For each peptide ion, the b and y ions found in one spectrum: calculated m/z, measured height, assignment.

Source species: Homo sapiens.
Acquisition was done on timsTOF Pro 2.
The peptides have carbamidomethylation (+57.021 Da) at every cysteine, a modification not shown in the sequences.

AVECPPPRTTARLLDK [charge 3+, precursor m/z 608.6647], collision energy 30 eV
#1 300.155   11% = b3
#2 460.186   14% = b4
#3 537.325   15% = y9(2+)
#4 585.851   22% = y10(2+)
#5 634.378   20% = y11(2+)
#6 668.843   17% = b12(2+)
#7 682.904   100% = y12(2+)
#8 725.385   10% = b13(2+)
#9 762.919   47% = y13(2+)
#10 816.494   11% = y7
#11 827.441   88% = y14(2+)
#12 839.441   5% = b15(2+)
#13 876.975   5% = y15(2+)

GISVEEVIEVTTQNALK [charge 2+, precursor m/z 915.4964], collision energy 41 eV
#1 331.234   49% = y3
#2 445.277   80% = y4
#3 486.256   23% = b5
#4 573.336   100% = y5
#5 615.298   50% = b6
#6 674.383   45% = y6
#7 714.367   50% = b7
#8 775.431   100% = y7
#9 827.451   42% = b8
#10 874.499   90% = y8
#11 956.494   100% = b9
#12 1003.542   96% = y9
#13 1055.562   13% = b10
#14 1116.626   39% = y10
#15 1156.610   32% = b11
#16 1215.694   26% = y11
#17 1344.737   38% = y12
#18 1385.716   14% = b13
#19 1473.780   28% = y13
#20 1659.880   17% = y15

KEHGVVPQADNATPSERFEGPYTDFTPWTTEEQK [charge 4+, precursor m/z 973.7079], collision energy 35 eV
#1 275.171   50% = y2
#2 404.214   51% = y3
#3 473.759   70% = b9(2+)
#4 509.746   100% = y8(2+)
#5 531.272   59% = b10(2+)
#6 533.257   39% = y4
#7 560.269   64% = y9(2+)
#8 623.812   67% = b12(2+)
#9 633.804   65% = y10(2+)
#10 634.304   39% = y5
#11 650.362   33% = b6
#12 674.336   82% = b13(2+)
#13 741.841   43% = y12(2+)
#14 830.900   42% = b16(2+)
#15 875.473   61% = b8
#16 921.431   41% = y7
#17 1018.484   82% = y8
#18 1047.006   68% = b19(2+)
#19 1119.532   68% = y9
#20 1266.600   28% = y10
#21 1273.079   59% = y21(2+)
#22 1313.612   64% = b24(2+)
#23 1323.603   47% = y22(2+)
#24 1359.122   54% = y23(2+)
#25 1381.627   30% = y11
#26 1387.146   33% = b25(2+)
#27 1437.670   78% = b26(2+)

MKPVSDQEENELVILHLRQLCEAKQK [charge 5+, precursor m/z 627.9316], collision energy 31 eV
#1 260.143   74% = b2
#2 357.195   41% = b3
#3 474.303   44% = y4
#4 522.737   61% = b9(2+)
#5 637.356   69% = y10(2+)
#6 658.323   63% = b6
#7 705.885   96% = y11(2+)
#8 762.427   61% = y12(2+)
#9 763.377   100% = y6
#10 786.381   33% = b7
#11 818.969   43% = y13(2+)
#12 868.504   62% = y14(2+)
#13 989.567   76% = y16(2+)
#14 1044.467   36% = b9
#15 1046.588   34% = y17(2+)
#16 1410.763   17% = y11

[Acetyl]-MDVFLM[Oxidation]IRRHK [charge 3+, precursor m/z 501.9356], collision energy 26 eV
#1 289.085   57% = b2
#2 355.233   51% = y5(2+)
#3 388.154   42% = b3
#4 440.273   38% = y3
#5 485.292   36% = y7(2+)
#6 558.827   100% = y8(2+)
#7 608.361   43% = y9(2+)
#8 665.874   90% = y10(2+)

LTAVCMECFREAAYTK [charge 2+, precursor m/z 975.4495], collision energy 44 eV
#1 553.298   53% = y5
#2 676.316   79% = b6
#3 682.341   100% = y6
#4 838.442   49% = y7
#5 1405.624   7% = y11

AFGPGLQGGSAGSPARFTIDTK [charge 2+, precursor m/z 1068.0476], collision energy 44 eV
#1 363.187   41% = y3
#2 476.271   43% = y4
#3 543.293   100% = b6
#4 671.351   34% = b7
#5 872.426   39% = b10
#6 1048.579   22% = y9
#7 1407.723   27% = y14
#8 1592.803   22% = y16

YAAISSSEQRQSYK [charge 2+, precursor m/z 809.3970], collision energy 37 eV
#1 306.145   65% = b3
#2 419.229   76% = b4
#3 506.261   75% = b5
#4 809.368   75% = b8
#5 809.426   100% = y6
#6 938.469   80% = y7
#7 1093.527   29% = b10
#8 1112.533   98% = y9
#9 1199.565   33% = y10

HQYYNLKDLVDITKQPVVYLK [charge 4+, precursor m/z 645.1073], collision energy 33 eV
#1 260.197   57% = y2
#2 266.125   33% = b2
#3 359.729   67% = y6(2+)
#4 423.260   54% = y3
#5 474.240   81% = b7(2+)
#6 487.805   100% = y8(2+)
#7 531.754   61% = b8(2+)
#8 588.296   92% = b9(2+)
#9 592.251   50% = b4
#10 621.397   43% = y5
#11 637.830   83% = b10(2+)
#12 695.344   29% = b11(2+)
#13 701.919   44% = y12(2+)
#14 706.294   41% = b5
#15 718.450   65% = y6
#16 751.886   53% = b12(2+)
#17 802.409   43% = b13(2+)
#18 815.974   56% = y14(2+)
#19 819.378   59% = b6
#20 846.508   46% = y7
#21 866.457   51% = b14(2+)
#22 880.022   47% = y15(2+)
#23 930.486   53% = b15(2+)
#24 947.473   21% = b7
#25 1062.500   53% = b8
#26 1075.651   50% = y9
#27 1274.653   11% = b10

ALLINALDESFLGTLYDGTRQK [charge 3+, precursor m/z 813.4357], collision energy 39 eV
#1 298.213   53% = b3
#2 411.297   39% = b4
#3 431.272   24% = y3
#4 434.220   53% = y7(2+)
#5 490.762   55% = y8(2+)
#6 525.340   63% = b5
#7 589.342   58% = y5
#8 596.377   25% = b6
#9 704.369   18% = y6
#10 709.461   31% = b7
#11 743.388   49% = y13(2+)
#12 807.910   55% = y14(2+)
#13 824.488   23% = b8
#14 865.423   48% = y15(2+)
#15 867.432   37% = y7
#16 921.965   100% = y16(2+)
#17 957.484   54% = y17(2+)
#18 980.516   34% = y8
#19 1014.505   61% = y18(2+)
#20 1071.047   52% = y19(2+)
#21 1081.564   20% = y9
#22 1082.568   36% = b20(2+)
#23 1127.589   66% = y20(2+)
#24 1138.585   31% = y10
#25 1251.669   18% = y11
#26 1300.715   31% = b12

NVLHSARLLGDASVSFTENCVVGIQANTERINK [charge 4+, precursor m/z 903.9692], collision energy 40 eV
#1 327.203   20% = b3
#2 389.720   31% = b7(2+)
#3 464.262   44% = b4
#4 502.804   46% = b9(2+)
#5 530.341   41% = y4
#6 531.314   4% = b10(2+)
#7 537.289   26% = y9(2+)
#8 588.828   76% = b11(2+)
#9 622.341   27% = y11(2+)
#10 624.346   28% = b12(2+)
#11 667.862   75% = b13(2+)
#12 671.875   46% = y12(2+)
#13 717.397   78% = b14(2+)
#14 760.431   22% = y6
#15 760.913   67% = b15(2+)
#16 778.432   52% = b7
#17 834.447   54% = b16(2+)
#18 858.447   30% = y15(2+)
#19 874.474   35% = y7
#20 922.968   30% = y16(2+)
#21 945.511   34% = y8
#22 949.492   31% = b18(2+)
#23 973.492   50% = y17(2+)
#24 1006.513   42% = b19(2+)
#25 1047.026   30% = y18(2+)
#26 1073.570   16% = y9
#27 1086.529   25% = b20(2+)
#28 1090.542   100% = y19(2+)
#29 1136.063   33% = b21(2+)
#30 1140.076   52% = y20(2+)
#31 1183.592   39% = y21(2+)
#32 1185.597   32% = b22(2+)
#33 1219.111   25% = y22(2+)
#34 1243.675   25% = y11
#35 1247.686   10% = b12
#36 1305.135   41% = y24(2+)
#37 1342.744   17% = y12
#38 1433.786   26% = b14
#39 1441.812   7% = y13
#40 1667.886   15% = b16